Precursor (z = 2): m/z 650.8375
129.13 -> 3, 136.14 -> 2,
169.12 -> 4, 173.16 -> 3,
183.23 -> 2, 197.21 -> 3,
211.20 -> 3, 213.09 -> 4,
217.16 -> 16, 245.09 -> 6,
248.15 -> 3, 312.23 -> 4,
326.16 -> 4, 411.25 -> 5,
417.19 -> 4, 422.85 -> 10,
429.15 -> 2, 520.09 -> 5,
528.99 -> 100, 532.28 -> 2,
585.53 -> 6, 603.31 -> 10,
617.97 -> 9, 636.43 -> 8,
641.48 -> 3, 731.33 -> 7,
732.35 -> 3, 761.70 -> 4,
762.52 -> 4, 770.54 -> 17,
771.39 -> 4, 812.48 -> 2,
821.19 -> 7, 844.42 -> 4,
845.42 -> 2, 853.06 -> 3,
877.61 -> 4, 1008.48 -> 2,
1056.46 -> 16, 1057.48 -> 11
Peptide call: MLPDLKADNQR (99%)
Modified residues: none; Calculated monoisotopic mass: 1299.6605 Da; Error: -0.1 ppm; Explained intensity: 64%; Bonds covered: 7 of 10; Source protein: Protein phosphatase 1 regulatory subunit 12A (Ppp1r12a, Q9DBR7); Location: 1002-1012; Organism: Mus musculus; Neutral mass: 1299.660 Da; Residues whose order the peaks leave open: P3-D4, N9-R11
Fragment matches:
- a2, 217.16
- b2, 245.09
- y3, 417.19
- y7^2, 422.85
- a4, 429.15
- y9^2, 528.99
- y4, 532.28
- y10^2, 585.53
- y5, 603.31
- y6, 731.33
- y6 13C, 732.35
- y7, 844.42
- y7 13C, 845.42
- y9, 1056.46
- y9 13C, 1057.48

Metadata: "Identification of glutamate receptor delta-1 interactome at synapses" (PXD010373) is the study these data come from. The sample under study is from Mus musculus. The proteins were cleaved with trypsin. Instrument = Orbitrap Fusion Lumos; fragmentation = HCD. The fragment scans are low resolution (about ±0.5 m/z).